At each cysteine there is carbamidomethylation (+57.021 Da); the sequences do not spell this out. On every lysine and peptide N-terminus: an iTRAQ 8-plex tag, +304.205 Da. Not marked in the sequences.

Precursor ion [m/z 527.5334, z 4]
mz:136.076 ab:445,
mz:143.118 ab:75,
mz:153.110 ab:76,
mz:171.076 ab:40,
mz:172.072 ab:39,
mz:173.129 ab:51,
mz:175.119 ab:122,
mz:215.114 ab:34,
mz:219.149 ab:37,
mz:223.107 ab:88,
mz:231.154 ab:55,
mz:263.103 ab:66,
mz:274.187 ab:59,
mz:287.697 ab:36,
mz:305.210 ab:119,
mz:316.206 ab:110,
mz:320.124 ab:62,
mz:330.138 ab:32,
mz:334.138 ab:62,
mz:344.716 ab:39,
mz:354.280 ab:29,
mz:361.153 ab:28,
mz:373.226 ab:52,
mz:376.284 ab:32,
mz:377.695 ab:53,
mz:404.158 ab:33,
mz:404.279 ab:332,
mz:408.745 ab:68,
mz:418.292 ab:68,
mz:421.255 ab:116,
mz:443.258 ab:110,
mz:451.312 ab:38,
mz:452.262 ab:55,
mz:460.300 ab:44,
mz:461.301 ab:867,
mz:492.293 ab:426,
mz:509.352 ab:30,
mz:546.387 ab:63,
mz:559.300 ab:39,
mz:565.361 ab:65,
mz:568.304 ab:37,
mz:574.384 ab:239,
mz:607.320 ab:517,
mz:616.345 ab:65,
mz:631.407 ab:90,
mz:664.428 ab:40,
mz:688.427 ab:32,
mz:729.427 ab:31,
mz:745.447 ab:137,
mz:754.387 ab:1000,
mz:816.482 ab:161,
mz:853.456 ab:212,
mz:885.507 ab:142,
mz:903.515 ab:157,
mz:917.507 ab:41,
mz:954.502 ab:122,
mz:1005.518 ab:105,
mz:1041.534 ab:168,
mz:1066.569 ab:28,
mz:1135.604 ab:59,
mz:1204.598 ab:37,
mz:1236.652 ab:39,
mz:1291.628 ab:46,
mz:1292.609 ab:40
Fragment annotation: 136.076 is immonium Y; 172.072 is GGG internal; 175.119 is y1; 263.103 is FD internal; 274.187 is y2; 305.210 is tag ion; 334.138 is FDA internal; 376.284 is a1; 377.695 is y6++; 404.279 is b1; 421.255 is y3; 461.301 is b2; 492.293 is y4; 546.387 is a3; 574.384 is b3; 607.320 is y5; 631.407 is b4; 688.427 is b5; 745.447 is b6; 754.387 is y6; 816.482 is b7; 853.456 is y7; 885.507 is b8-H2O; 903.515 is b8; 954.502 is y8; 1041.534 is y9; 1066.569 is b9; 1135.604 is b10-H2O; 1204.598 is y10; 1236.652 is b11-H2O; 1291.628 is y11
Potential peptides:
  VGLGGGASYSTVFDAFVR 0.99
Chemical formula: C89[13C]7H147N24[15N]O28
Calculated monoisotopic mass: 2106.1053 Da
Matched intensity: 77%
Backbone bonds with an ion: 17 of 17
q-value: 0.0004

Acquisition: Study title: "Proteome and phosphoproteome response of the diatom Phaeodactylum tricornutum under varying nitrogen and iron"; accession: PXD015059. organism=Phaeodactylum tricornutum. Sample conditions: material: cells. Enzymatic digestion was performed using trypsin. Run on LTQ Orbitrap Velos.